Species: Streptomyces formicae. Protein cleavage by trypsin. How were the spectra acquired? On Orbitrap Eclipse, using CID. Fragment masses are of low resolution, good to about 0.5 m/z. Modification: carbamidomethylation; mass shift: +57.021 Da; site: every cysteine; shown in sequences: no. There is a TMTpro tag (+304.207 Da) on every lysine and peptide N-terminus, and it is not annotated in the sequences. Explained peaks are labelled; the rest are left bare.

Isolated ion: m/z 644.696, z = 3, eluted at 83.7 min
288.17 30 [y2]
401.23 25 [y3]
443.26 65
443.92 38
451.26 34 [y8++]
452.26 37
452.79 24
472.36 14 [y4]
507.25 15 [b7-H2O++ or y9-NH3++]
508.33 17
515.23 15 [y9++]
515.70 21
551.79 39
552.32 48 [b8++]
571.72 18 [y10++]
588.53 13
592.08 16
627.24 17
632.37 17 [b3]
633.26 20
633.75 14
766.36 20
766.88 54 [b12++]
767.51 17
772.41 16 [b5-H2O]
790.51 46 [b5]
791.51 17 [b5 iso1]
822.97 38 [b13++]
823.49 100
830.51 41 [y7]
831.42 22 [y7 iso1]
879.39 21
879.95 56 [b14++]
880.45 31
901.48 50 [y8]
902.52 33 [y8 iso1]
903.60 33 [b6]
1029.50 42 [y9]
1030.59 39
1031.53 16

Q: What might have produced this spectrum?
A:
  DVLGTIQADQDAIIR	confident, 99%

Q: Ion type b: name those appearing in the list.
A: b3, b5, b6, b8, b12, b13 and b14.